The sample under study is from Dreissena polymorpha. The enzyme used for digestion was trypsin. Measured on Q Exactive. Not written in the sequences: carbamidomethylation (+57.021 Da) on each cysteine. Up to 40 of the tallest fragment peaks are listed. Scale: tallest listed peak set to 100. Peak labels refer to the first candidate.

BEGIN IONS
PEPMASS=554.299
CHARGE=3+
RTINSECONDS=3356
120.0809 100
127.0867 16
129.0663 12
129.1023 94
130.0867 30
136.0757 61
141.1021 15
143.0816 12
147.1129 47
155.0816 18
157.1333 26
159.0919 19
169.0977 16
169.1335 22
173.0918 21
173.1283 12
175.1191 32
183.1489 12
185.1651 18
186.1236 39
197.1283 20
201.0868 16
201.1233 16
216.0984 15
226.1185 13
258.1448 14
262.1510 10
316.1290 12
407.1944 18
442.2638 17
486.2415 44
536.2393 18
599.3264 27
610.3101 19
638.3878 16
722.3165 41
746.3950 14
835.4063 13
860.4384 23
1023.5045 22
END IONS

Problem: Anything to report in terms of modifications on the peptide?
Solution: None to report.

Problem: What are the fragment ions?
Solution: 175.1191 y1 | 262.1510 y2 | 486.2415 y4 | 599.3264 y5 | 746.3950 y6 | 860.4384 y7 | 1023.5045 y8 | 610.3101 y10^2 | 442.2638 b4 | 638.3878 b6 | 120.0809 immonium F | 136.0757 immonium Y

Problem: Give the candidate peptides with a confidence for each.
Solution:
1. KVDVPVYNFLSHSR	0.99